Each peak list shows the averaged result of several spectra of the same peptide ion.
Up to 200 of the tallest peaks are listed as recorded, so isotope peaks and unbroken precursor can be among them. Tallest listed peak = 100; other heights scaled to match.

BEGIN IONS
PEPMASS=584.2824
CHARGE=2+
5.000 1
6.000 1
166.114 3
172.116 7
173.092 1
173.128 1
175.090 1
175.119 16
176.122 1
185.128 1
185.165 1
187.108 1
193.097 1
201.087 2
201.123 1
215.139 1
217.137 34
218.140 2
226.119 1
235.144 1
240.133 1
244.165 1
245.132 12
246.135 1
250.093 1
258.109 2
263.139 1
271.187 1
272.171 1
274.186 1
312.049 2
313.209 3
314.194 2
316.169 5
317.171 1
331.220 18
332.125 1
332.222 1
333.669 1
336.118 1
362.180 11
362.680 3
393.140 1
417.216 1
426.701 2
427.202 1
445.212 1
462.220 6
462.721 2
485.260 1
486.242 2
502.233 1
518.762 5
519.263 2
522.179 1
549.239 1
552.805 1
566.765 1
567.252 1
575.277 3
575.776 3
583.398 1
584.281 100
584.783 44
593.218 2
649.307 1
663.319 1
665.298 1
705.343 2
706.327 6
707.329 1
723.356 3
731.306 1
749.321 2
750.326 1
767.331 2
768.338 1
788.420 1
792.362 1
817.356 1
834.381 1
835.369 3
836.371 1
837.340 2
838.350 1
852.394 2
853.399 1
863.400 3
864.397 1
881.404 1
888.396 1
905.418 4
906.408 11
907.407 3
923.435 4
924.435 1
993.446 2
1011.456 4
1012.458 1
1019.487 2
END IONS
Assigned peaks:
175.119: y1
331.220: y2
333.669: y5^2+
723.356: y6
362.180: y6^2+
852.394: y7
426.701: y7^2+
923.435: y8
462.220: y8^2+
518.762: y9^2+
245.132: b2
316.169: b3
445.212: b4
502.233: b5
665.298: b6
837.340: b8
993.446: b9
313.209: y2-18
314.194: y2-17
485.260: y4-18
486.242: y4-17
649.307: y5-17
705.343: y6-18
706.327: y6-17
834.381: y7-18
835.369: y7-17
905.418: y8-18
906.408: y8-17
1019.487: y9-17
217.137: a2
417.216: a4
575.277: precursor-18^2+
584.281: precursor^2+
173.092: internal AE-28
185.128: internal IA
201.087: internal AE
258.109: internal AEG
336.118: internal YGD
393.140: internal GYGD
176.122: y1 M+1
218.140: a2 M+1
246.135: b2 M+1
317.171: b3 M+1
332.222: y2 M+1
362.680: y6^2+ M+1
427.202: y7^2+ M+1
462.721: y8^2+ M+1
519.263: y9^2+ M+1
575.776: precursor-18^2+ M+1
584.783: precursor^2+ M+1
707.329: y6-17 M+1
836.371: y7-17 M+1
838.350: b8 M+1
853.399: y7 M+1
907.407: y8-17 M+1
924.435: y8 M+1
Assignment: MIAEGYGDRR
ID confidence: 0.99
Intensity explained: 87%; Cleavages seen: 8 of 9; Protein: Aconitate hydratase B (acnB, P36683)

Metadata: The origin of the sample is Escherichia coli. Fragment ions were generated by HCD.